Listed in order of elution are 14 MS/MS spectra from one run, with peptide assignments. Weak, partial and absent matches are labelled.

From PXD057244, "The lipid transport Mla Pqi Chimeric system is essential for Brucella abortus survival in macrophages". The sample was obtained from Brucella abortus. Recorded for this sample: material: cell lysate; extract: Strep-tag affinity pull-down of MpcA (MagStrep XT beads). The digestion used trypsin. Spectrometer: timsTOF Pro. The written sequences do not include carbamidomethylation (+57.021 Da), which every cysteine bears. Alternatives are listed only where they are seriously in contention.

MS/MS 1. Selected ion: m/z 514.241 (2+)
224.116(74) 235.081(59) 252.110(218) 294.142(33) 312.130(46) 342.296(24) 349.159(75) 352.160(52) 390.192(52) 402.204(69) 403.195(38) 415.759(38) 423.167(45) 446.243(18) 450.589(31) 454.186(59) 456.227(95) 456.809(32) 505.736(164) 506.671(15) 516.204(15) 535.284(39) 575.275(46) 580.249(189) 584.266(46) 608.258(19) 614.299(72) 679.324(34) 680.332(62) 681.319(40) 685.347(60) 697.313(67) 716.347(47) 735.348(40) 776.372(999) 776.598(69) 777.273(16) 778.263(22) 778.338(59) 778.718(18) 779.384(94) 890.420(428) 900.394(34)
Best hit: unidentified

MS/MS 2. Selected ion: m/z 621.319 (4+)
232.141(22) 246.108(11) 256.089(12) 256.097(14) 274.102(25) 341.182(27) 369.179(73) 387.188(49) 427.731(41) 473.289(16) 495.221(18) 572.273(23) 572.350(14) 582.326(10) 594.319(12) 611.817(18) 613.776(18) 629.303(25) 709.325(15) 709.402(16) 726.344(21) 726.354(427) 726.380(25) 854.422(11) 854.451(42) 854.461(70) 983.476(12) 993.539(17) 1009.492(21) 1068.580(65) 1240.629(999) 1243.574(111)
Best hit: unknown
Several fragments fit a peptide of similar m/z: GDTIKPGPQDGR/2 at m/z 620.82, with y2 (232.141), b3 (274.102), b4 (387.188), y6 (629.303), y7 (726.354), y8 (854.451), b10 (1009.492), y10 (1068.580)

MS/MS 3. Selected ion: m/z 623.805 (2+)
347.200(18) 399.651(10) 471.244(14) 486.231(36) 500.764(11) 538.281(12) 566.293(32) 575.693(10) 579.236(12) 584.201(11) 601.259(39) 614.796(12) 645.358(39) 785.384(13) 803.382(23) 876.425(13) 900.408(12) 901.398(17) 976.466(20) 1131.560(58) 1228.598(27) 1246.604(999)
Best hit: not identified

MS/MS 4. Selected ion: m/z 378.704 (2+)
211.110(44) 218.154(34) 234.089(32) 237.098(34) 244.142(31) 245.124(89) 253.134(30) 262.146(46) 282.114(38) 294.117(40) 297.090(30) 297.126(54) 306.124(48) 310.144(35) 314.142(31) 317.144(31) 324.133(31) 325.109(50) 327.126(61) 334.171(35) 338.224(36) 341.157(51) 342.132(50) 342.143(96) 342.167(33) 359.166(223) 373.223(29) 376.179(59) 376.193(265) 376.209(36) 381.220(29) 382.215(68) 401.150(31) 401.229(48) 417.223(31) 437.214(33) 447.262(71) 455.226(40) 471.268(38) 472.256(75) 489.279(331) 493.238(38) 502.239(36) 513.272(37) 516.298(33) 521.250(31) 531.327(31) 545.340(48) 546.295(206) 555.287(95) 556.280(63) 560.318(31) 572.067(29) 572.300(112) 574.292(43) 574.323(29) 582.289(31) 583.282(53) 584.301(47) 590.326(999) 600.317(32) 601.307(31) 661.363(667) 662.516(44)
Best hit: none found

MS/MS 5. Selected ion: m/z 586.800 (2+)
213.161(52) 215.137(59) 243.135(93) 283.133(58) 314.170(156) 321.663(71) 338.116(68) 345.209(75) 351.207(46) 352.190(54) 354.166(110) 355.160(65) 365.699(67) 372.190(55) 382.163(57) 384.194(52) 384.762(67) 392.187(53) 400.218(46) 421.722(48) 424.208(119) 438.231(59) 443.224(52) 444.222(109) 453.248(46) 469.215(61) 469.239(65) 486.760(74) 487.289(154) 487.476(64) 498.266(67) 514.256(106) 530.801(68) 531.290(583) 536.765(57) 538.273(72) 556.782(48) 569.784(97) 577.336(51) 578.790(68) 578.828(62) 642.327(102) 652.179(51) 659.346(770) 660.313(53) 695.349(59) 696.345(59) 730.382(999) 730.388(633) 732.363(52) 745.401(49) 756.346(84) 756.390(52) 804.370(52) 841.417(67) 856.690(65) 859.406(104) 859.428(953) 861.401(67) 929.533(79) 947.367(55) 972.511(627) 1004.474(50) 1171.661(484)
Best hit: not identified
Several fragments fit a peptide of similar m/z: AQLEAQNLER/2 at m/z 586.30, with y4 (531.290), y5 (659.346), y6 (730.382), y7 (859.428), y8 (972.511)

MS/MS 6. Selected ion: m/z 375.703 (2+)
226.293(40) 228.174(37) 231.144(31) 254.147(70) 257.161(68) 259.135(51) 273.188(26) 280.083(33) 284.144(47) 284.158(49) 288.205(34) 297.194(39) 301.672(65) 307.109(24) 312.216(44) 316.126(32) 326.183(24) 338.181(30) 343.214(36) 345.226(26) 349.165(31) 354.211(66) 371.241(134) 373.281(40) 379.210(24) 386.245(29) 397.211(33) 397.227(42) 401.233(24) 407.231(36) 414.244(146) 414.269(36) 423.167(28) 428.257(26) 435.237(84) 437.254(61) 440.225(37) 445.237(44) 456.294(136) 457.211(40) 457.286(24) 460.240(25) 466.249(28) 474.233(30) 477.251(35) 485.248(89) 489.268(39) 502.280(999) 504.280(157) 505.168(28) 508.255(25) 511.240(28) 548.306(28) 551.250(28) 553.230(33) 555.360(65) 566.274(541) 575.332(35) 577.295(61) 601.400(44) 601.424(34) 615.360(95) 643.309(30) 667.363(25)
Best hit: no reliable match

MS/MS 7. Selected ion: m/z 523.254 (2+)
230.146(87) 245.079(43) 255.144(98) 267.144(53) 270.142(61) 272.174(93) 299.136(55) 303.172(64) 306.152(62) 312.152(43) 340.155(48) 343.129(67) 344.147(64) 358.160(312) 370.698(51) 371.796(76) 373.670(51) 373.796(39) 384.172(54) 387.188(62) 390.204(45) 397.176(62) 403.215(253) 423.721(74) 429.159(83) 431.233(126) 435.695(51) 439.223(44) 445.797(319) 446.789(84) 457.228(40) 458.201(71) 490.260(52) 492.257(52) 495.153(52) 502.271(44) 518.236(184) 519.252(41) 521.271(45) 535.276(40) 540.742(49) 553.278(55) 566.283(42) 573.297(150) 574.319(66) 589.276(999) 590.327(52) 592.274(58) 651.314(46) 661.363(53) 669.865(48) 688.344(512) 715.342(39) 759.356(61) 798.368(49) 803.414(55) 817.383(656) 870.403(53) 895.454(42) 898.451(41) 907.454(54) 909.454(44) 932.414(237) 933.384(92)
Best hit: LNKMANEPE (very weak)
Identified fragments:
230.146(87)(?) 245.079(43)(?) 255.144(98)(?) 267.144(53)(?) 270.142(61)(?) 272.174(93)(?) 299.136(55)(?) 303.172(64)(?) 306.152(62)(?) 312.152(43)(?) 340.155(48)(?) 343.129(67)(?) 344.147(64)(?) 358.160(312)(?) 370.698(51)(?) 371.796(76)(?) 373.670(51)(?) 373.796(39)(?) 384.172(54)(?) 387.188(62)(?) 390.204(45)(?) 397.176(62)(?) 403.215(253)(?) 423.721(74)(?) 429.159(83)(?) 431.233(126)(?) 435.695(51)(?) 439.223(44)(?) 445.797(319)(?) 446.789(84)(?) 457.228(40)(?) 458.201(71)(y8-NH3(2+)) 490.260(52)(?) 492.257(52)(?) 495.153(52)(?) 502.271(44)(?) 518.236(184)(?) 519.252(41)(?) 521.271(45)(?) 535.276(40)(?) 540.742(49)(?) 553.278(55)(?) 566.283(42)(?) 573.297(150)(?) 574.319(66)(?) 589.276(999)(?) 590.327(52)(?) 592.274(58)(?) 651.314(46)(?) 661.363(53)(?) 669.865(48)(?) 688.344(512)(?) 715.342(39)(?) 759.356(61)(?) 798.368(49)(?) 803.414(55)(?) 817.383(656)(?) 870.403(53)(?) 895.454(42)(?) 898.451(41)(b8) 907.454(54)(?) 909.454(44)(?) 932.414(237)(y8) 933.384(92)(?)

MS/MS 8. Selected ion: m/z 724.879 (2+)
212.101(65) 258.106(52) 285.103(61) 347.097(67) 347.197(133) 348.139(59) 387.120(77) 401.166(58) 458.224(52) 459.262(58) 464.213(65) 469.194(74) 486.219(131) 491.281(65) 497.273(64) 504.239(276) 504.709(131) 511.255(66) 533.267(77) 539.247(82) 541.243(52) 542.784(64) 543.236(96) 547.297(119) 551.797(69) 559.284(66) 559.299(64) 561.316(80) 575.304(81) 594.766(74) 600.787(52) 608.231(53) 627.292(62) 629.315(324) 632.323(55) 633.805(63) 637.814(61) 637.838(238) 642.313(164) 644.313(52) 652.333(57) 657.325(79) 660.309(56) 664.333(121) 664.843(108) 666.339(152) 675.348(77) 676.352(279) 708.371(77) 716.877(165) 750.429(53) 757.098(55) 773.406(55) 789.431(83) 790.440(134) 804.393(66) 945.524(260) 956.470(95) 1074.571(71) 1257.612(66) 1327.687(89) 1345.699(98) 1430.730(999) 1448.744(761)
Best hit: unidentified

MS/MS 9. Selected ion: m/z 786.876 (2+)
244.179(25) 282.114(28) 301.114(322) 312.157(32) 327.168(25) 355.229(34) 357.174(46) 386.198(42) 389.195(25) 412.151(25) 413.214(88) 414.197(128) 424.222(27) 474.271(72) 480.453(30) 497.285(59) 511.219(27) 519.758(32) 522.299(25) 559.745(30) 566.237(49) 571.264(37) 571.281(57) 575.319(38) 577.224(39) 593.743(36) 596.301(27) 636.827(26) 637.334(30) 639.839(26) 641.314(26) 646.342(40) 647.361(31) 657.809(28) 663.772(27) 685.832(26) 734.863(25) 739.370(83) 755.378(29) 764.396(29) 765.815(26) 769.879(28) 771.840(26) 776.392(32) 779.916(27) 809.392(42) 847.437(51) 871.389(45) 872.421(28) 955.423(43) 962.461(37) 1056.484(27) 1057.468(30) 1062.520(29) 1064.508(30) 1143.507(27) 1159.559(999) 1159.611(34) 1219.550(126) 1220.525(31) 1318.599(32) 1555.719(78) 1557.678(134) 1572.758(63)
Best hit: no peptide assigned

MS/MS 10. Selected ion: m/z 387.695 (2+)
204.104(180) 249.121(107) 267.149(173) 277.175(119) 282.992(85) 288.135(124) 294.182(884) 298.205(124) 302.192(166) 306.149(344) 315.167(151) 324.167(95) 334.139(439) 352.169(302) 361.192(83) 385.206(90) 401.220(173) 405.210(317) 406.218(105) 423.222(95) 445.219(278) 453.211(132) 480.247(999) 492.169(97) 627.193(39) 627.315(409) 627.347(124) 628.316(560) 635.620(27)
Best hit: unknown

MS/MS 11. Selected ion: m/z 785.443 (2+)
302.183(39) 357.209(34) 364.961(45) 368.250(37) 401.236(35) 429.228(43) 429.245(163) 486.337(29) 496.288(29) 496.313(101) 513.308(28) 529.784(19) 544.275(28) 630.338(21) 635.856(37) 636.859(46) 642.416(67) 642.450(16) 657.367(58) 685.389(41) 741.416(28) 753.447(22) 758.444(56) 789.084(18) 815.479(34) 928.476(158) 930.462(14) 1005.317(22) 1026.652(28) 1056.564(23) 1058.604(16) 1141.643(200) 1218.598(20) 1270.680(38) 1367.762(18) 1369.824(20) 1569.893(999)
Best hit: no confident match

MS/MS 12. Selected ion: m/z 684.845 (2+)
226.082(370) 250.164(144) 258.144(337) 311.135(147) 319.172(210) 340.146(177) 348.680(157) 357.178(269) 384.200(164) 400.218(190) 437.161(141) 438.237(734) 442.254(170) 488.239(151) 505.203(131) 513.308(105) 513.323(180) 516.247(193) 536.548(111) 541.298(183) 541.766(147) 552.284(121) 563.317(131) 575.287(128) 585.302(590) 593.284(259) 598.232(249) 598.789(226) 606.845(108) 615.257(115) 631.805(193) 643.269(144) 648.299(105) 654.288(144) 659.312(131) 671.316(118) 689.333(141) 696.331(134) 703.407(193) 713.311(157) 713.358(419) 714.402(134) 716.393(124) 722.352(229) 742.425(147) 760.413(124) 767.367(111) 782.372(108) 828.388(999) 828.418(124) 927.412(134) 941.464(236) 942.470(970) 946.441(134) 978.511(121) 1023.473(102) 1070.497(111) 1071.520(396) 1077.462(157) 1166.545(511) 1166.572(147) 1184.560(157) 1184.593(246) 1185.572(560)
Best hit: no peptide assigned

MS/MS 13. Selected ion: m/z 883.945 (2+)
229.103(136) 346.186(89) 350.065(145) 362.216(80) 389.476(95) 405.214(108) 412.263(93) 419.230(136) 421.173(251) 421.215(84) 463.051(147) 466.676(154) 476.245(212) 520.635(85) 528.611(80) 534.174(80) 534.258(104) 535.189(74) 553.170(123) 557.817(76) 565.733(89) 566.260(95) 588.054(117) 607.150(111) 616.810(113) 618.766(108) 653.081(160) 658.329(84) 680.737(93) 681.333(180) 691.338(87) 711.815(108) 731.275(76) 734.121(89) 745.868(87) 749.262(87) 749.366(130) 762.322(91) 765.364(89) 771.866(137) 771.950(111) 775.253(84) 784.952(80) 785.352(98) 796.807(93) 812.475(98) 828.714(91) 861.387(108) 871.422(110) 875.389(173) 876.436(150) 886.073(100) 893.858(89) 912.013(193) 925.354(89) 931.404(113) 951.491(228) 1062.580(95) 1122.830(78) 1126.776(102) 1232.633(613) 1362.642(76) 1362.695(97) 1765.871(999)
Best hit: not identified

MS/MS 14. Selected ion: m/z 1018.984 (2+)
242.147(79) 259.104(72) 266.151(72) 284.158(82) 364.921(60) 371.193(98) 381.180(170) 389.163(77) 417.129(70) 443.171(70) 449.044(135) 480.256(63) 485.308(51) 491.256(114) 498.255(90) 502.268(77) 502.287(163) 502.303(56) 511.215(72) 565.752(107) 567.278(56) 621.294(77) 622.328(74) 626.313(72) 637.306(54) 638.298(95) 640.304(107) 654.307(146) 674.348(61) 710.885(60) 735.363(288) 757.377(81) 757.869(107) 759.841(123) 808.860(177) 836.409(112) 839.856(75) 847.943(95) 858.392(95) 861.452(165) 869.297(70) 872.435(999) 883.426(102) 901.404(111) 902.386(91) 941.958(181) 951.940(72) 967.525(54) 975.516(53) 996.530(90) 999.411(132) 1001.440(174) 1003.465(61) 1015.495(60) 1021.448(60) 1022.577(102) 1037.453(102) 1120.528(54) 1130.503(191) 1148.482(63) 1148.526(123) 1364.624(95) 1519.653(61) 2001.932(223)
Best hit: no confident match